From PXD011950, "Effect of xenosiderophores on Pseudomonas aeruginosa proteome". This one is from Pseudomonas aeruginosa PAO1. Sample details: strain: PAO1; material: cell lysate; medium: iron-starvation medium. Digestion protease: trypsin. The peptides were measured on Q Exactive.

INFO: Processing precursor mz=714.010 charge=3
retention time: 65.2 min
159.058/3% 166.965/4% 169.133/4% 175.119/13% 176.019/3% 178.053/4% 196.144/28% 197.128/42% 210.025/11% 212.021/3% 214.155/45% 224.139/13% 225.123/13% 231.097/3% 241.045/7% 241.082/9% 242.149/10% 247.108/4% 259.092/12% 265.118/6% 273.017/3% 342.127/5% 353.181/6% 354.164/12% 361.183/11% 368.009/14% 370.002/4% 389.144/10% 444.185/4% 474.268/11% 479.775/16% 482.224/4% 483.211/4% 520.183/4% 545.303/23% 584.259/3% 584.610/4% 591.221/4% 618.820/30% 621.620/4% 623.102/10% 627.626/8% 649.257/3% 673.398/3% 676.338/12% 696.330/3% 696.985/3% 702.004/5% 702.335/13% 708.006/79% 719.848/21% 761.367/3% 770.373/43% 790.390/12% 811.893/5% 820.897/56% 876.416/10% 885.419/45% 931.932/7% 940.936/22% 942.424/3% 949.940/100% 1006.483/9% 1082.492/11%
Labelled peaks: 175.119 = y1 +R; 545.303 = y4 +LQE; 673.398 = y5 +K; 479.775 = y7++ +RE; 618.820 = y9++ +YD; 676.338 = y10++ +D; 719.848 = y11++ +S; 770.373 = y12++ +T; 820.897 = y13++ +T; 885.419 = y14++ +E; 949.940 = y15++ +E; 1006.483 = y16++ +I; 242.149 = b2 +QI; 702.335 = b6; 761.367 = y12-H2O++; 811.893 = y13-H2O++; 876.416 = y14-H2O++; 940.936 = y15-H2O++; 224.139 = b2-H2O; 225.123 = b2-NH3; 353.181 = b3-H2O; 354.164 = b3-NH3; 482.224 = b4-H2O; 483.211 = b4-NH3; 584.259 = b5-NH3; 214.155 = a2; 708.006 = prec-H2O+++; 231.097 = int. ET; 241.082 = int. EE-H2O; 259.092 = int. EE
Peptide: QIEETTSDYDREKLQER (99%)
Modified residues: none; Calculated monoisotopic mass: 2139.0080 Da; Matched intensity: 71%; Bond coverage: 12 of 16; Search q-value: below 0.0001